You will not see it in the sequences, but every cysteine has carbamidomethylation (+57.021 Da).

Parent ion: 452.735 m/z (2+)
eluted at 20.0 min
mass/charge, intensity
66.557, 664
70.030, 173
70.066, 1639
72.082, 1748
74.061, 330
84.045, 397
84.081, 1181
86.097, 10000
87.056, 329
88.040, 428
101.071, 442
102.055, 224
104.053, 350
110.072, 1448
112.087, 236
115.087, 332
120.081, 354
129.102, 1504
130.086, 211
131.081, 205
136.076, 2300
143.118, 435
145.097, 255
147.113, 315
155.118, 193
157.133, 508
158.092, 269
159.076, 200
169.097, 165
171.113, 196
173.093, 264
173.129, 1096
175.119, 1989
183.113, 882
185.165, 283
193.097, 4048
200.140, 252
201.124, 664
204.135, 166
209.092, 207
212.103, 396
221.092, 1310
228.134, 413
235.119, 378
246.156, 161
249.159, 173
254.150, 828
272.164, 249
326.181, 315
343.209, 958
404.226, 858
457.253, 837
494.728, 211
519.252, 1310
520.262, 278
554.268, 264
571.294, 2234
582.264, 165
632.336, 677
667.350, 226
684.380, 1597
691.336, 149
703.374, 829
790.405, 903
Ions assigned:
- y1, 175.119
- y2, 246.156
- y3, 343.209
- y4, 457.253
- y5, 571.294
- y6, 684.380
- b2, 221.092
- y1-NH3, 158.092
- y3-NH3, 326.181
- y5-NH3, 554.268
- y6-NH3, 667.350
- a2, 193.097
- int PA, 169.097
- int LN-CO, 200.140
- int NP, 212.103
- int LN, 228.134
- immonium P, 70.066
- immonium L/I, 86.097
- immonium N, 87.056
- immonium R-NH3, 112.087
- immonium Y, 136.076
Call: GYLNNPAR, very strong
Modifications: none
Molecular formula: C39H61N13O12
Intensity explained: 57%
Cleavages seen: 6 of 7
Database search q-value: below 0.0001
Organism: Myxococcus xanthus
Measured neutral mass: 903.455 Da
Residues whose order the peaks leave open: G1-Y2
Likely co-fragmented peptide: LSAIDSAAR [z=2] - b2 201.124, y4 404.226, y5 519.252, y6 632.336, y7 703.374, y8 790.405

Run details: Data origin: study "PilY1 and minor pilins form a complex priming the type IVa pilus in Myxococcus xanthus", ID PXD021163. The sample was taken from Myxococcus xanthus DK 1622. Protein cleavage by trypsin. What were the spectra measured on? Q Exactive.